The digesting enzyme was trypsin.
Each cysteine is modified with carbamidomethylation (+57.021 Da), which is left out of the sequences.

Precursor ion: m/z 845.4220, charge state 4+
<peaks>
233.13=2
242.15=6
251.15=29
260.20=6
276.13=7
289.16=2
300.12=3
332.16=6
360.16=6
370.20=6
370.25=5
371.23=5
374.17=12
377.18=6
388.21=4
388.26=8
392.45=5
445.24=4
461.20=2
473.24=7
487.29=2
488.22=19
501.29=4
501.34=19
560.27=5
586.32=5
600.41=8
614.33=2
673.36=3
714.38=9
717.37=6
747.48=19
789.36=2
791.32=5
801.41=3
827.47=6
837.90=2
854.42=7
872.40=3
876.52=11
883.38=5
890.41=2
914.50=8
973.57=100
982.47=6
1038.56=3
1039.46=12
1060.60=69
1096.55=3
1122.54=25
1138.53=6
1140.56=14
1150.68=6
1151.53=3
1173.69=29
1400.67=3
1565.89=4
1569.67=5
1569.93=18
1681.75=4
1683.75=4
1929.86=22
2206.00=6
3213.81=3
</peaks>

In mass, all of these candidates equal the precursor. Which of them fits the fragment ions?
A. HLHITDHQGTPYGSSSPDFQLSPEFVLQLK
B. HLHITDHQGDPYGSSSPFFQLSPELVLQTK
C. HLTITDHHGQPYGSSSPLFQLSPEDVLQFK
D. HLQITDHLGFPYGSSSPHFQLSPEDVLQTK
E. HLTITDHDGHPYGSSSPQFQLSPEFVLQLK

Select A (HLHITDHQGTPYGSSSPDFQLSPEFVLQLK). The counts of b and y ions that match are 20 for A, 6 for B, 4 for C, 2 for D and 14 for E.

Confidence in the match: confident
Matched peaks: 973.57 is y8, 1060.60 is y9, 251.15 is b2, 1173.69 is y10, 1122.54 is b10-H2O, 488.22 is PDFQ internal, 747.48 is y6, 501.34 is y4, 1140.56 is b10, 1039.46 is b19++, 374.17 is PEF internal, 876.52 is y7, 714.38 is PEFVLQ internal, 388.26 is y3, 600.41 is y5, 473.24 is PEFV internal, 854.42 is b7, 276.13 is FQ internal, 242.15 is QL internal, 2206.00 is b20, 982.47 is b8, 717.37 is b6, 370.20 is b3-H2O, 260.20 is y2, 360.16 is PDF internal, 371.23 is y3-NH3, 586.32 is PEFVL internal, 370.25 is y3-H2O, 501.29 is b4, 388.21 is b3, 1400.67 is b12, 300.12 is SPD internal, 1151.53 is b21-NH3++, 487.29 is y8++, 461.20 is SPEF internal